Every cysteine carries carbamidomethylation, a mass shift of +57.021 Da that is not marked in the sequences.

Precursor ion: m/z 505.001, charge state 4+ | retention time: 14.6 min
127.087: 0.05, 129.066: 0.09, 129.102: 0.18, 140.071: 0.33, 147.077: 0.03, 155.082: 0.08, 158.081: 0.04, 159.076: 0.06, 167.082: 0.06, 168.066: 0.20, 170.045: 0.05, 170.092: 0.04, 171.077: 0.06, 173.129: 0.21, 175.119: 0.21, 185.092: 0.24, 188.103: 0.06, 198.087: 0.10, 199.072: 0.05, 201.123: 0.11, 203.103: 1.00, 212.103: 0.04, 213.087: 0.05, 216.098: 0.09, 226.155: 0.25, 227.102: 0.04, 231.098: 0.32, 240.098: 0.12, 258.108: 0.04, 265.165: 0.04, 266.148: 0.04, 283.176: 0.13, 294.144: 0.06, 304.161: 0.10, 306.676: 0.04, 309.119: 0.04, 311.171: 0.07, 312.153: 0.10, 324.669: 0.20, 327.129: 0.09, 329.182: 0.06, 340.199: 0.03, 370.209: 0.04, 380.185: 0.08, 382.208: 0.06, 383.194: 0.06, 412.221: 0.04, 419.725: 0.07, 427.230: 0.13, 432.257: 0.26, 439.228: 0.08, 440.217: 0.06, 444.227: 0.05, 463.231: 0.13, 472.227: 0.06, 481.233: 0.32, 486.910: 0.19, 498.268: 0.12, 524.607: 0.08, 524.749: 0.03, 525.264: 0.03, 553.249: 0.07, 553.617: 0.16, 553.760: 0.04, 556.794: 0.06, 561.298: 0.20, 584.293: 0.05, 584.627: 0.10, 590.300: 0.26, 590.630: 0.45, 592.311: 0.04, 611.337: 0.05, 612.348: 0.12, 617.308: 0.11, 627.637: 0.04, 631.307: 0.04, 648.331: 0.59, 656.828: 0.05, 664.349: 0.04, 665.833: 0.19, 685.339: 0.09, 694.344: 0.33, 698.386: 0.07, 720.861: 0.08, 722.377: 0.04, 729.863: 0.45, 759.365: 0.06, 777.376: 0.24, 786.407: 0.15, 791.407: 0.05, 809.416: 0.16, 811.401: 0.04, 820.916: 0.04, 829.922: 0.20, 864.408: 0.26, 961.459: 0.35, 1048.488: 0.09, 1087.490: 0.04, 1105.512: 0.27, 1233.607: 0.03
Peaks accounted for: a2 = 203.103, y5 = 648.331, y14^2+ = 729.863, y8 = 961.459, y13^2+ = 694.344, y8^2+ = 481.233, b2 = 231.098, y10 = 1105.512, y3 = 432.257, y7 = 864.408, int. PK = 226.155, y6 = 777.376, int. SP = 185.092, y1 = 175.119, int. SL-28 = 173.129, y16^2+ = 829.922, y4 = 561.298, y5^2+ = 324.669, y12^2+ = 665.833, y14^3+ = 486.910, y16^3+ = 553.617, y15^2+ = 786.407, int. GPK = 283.176, y13^3+ = 463.231, int. EQ-18 = 240.098, y11^2+ = 617.308, int. SL = 201.123, y2 = 304.161, int. QS-18 = 198.087, int. AG = 129.066, int. QS = 216.098, y9 = 1048.488, b14^2+ = 685.339, y6-18^2+ = 380.185, int. GP = 155.082, y15^3+ = 524.607, y14-18^2+ = 720.861, int. QSL-18 = 311.171, int. QSL = 329.182, y6-18 = 759.365, y8-18^2+ = 472.227, int. SP-18 = 167.082, int. QS-28 = 188.103, b2-18 = 213.087, y12-18^2+ = 656.828, int. GP-28 = 127.087, y12^3+ = 444.227, int. PKGS = 370.209, y5-17 = 631.307, y16-18^2+ = 820.916, int. EQ = 258.108, y9^2+ = 524.749, y11 = 1233.607, int. GPKG = 340.199
Best hit: TEQSLAGPKGSPSESEKER
Match probability: 99%
Mods: none; Molecular formula: C82H137N25O34; Theoretical neutral mass: 2015.9760 Da; Share of listed intensity explained: 70%; Bond coverage: 17 of 18; Neutral mass: 2015.975 Da; Order not shown by the fragments: T1-E2

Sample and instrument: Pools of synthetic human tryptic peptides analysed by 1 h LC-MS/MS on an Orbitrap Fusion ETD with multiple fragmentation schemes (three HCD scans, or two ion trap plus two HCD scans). Conditions of this sample: run type: standard. Note that fragmentation was by HCD. No biological sample was used; the peptides were synthesised.